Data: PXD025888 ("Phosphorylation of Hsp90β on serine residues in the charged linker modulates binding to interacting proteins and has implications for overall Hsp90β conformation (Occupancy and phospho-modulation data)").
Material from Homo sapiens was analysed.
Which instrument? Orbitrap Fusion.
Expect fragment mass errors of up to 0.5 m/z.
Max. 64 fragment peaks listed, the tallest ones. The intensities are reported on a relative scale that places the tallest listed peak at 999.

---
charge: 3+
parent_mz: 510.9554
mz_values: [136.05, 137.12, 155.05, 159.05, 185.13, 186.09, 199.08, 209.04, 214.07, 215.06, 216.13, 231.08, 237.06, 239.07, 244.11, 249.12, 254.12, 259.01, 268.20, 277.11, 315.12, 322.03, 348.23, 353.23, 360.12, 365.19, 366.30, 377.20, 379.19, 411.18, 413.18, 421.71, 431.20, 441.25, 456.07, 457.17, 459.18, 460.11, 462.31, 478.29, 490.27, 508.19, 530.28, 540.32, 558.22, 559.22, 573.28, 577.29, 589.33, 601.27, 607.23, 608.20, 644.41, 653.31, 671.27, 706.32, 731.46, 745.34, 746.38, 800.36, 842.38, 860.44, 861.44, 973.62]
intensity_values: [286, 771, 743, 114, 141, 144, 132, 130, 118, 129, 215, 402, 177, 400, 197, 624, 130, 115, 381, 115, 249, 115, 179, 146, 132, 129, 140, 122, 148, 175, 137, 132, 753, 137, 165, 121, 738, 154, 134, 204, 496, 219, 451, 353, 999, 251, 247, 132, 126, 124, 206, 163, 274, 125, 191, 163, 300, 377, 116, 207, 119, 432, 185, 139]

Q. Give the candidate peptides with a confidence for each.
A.
* HTGYVIELQHVVK(+8.01) (99%)

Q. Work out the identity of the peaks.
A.
- 558.22: b5
- 137.12: y1-H2O
- 431.20: y7^2 or a4
- 155.05: y1
- 459.18: b4
- 490.27: y4
- 530.28: a5
- 860.44: y7
- 239.07: b2
- 268.20: a3
- 731.46: y6
- 136.05: imm(Y)
- 559.22: b5 13C
- 800.36: b7
- 671.27: b6
- 861.44: y7 13C
- 460.11: b4 13C
- 353.23: y3
- 366.30: y6^2
- 973.62: y8
- 254.12: y2
- 653.31: b6-H2O
- 601.27: y5-NH3

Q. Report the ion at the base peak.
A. The peak at m/z 558.22 comes from b5, that is, the first 5 residues (HTGYV), charge 1+.